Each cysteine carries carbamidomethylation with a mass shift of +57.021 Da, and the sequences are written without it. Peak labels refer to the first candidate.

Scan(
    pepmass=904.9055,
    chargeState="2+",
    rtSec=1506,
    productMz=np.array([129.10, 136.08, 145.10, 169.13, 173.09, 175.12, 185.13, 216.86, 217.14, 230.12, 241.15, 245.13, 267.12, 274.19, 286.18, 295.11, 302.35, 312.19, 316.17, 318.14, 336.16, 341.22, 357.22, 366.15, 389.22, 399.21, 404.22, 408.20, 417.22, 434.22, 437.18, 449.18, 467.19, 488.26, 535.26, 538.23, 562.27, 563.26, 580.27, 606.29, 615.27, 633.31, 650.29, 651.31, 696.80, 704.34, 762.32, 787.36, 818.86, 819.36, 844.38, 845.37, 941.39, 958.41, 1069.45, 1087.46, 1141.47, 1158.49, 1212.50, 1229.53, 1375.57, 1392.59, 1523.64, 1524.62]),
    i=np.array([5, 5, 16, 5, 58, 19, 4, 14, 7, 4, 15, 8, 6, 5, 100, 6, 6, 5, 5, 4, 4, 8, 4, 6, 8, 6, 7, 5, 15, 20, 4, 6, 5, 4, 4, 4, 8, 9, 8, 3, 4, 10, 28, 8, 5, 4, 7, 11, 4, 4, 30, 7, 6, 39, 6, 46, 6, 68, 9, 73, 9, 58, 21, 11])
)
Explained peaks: 175.12: y1+, 274.19: y2+, 434.22: y3+, 563.26: y4+, 650.29: y5+, 787.36: y6+, 844.38: y7+, 958.41: y8+, 1087.46: y9+, 1158.49: y10+, 1229.53: y11+, 615.27: y11++, 1392.59: y12+, 696.80: y12++, 1523.64: y13+, 762.32: y13++, 818.86: y14++, 173.09: b2+, 286.18: b3+, 417.22: b4+, 941.39: y8-NH3+, 1069.45: y9-H2O+, 1141.47: y10-NH3+, 1212.50: y11-NH3+, 845.37: y15-H2O++, 399.21: b4-H2O+, 562.27: b5-H2O+, 633.31: b6-H2O+, 704.34: b7-H2O+, 145.10: a2+, 389.22: a4+, 185.13: internal AL, 217.14: internal LM-CO, 245.13: internal LM, 267.12: internal MY-CO, 295.11: internal MY, 316.17: internal ALM, 366.15: internal MYA, 408.20: internal LMY, 437.18: internal MYAA, 136.08: imm Y, 819.36: y14++ isotope
Likeliest peptide: TALMYAAENGHSECVR - 0.99
Modified residues: only the fixed ones
Monoisotopic mass: 1807.7982 Da
Error: -0.9 ppm
Explained intensity: 84%
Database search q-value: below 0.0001
Protein match: Protein 21.1 (QR46_0232, A0A132P0C5)
Position in protein: 669-684
Neutral mass: 1807.796 Da

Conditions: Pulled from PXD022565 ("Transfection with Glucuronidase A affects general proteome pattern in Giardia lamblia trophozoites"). Origin (species): Giardia duodenalis assemblage B. Recorded for this sample: strain: WBC6; material: trophozoites; genotype: wild type (untransfected); medium: modified TYI-S-33. Peptides were produced with trypsin as the protease. The instrument was Q Exactive HF, and the fragmentation method was HCD.